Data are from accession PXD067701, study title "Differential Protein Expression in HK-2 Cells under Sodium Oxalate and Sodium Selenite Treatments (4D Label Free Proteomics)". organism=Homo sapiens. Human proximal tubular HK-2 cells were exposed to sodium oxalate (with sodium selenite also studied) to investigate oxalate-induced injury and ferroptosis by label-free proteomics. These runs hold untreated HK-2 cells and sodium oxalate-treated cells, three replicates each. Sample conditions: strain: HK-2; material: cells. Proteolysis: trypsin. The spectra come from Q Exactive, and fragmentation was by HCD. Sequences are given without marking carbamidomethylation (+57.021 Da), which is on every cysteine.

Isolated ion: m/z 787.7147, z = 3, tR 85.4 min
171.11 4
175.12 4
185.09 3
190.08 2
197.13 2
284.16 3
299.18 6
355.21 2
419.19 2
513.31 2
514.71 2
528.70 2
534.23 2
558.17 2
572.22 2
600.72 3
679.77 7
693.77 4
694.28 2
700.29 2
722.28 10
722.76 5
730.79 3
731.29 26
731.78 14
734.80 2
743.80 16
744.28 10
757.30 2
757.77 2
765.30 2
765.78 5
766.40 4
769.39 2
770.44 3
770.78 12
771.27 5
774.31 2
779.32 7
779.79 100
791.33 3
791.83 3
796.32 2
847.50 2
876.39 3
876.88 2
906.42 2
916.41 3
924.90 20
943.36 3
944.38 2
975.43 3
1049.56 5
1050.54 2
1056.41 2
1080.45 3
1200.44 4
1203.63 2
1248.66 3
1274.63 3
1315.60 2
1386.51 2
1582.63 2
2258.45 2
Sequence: GLQLTPGIGGMQQHFFDDEDR
Chance of being right: 0.90
Chemical formula: C102H153N29O34S; Theoretical neutral mass: 2360.0855 Da; Explained intensity: 16%; Backbone bonds with an ion: 11 of 20; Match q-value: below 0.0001; Species: Homo sapiens
What each peak is: {"171.11": "b2", "175.12": "y1", "299.18": "b3", "419.19": "y3", "513.31": "b5", "534.23": "y4", "791.33": "y13++", "791.83": "y13++ M+1", "796.32": "y6", "876.39": "y15++", "916.41": "y16-NH3++", "924.90": "y16++", "975.43": "y17++", "1080.45": "y8"}